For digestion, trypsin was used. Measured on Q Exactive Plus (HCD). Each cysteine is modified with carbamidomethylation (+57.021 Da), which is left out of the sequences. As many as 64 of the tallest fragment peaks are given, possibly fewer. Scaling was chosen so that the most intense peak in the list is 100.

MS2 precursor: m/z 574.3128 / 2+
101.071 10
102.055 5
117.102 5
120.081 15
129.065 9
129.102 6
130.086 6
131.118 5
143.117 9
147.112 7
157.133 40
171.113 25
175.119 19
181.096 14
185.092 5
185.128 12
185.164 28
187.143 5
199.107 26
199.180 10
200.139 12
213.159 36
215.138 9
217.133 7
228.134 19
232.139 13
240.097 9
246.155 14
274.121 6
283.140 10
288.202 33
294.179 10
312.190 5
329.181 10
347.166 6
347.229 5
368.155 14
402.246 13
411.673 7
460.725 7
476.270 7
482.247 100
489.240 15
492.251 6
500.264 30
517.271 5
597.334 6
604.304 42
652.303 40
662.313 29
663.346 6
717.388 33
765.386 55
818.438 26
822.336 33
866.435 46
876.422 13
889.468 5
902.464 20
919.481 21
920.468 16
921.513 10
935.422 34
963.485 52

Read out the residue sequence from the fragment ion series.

At charge 2+, a precursor m/z of 574.3128 gives a neutral mass of 1146.611 Da.

The y series is read from the C-terminus and starts from water plus a proton (19.018):
y1 175.119: +156.101 = R
y2 246.155: +71.036 = A
y4 489.240: +243.085 = tentatively D + Q, or E + N, or G + W, order unknown
y5 652.303: +163.063 = Y
y6 765.386: +113.083 = L/I
y7 866.435: +101.049 = T
y8 963.485: +97.050 = P
Last y ion to MH+: 184.13 = tentatively A + L/I, order unknown

Series: b; read from: N-terminus; start: a proton (1.007):
b2 185.128: +184.121 = tentatively A + L/I, order unknown
b 902.464: +717.336 = an unassigned stretch
Going from the last b ion to the whole peptide (MH+ minus water): 227.14 = tentatively A + R, or K + V, or L/I + N, or Q + V, order unknown

Together the steps give <184.121>PTLY<243.085>AR, with each open stretch written as its mass. Read L as L or I.

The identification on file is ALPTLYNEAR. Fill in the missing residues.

- AL: calculated 184.121, observed 184.121
- NE: calculated 243.086, observed 243.085
Total: 1146.603 Da calculated, 1146.611 Da from the precursor.

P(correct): 0.90
Labelled peaks: 175.119 = y1, 246.155 = y2, 489.240 = y4, 652.303 = y5, 765.386 = y6, 866.435 = y7, 963.485 = y8, 482.247 = y8^2+, 185.128 = b2, 902.464 = b8, 157.133 = a2, 294.179 = internal LPT-H2O, 312.190 = internal LPT, 102.055 = imm E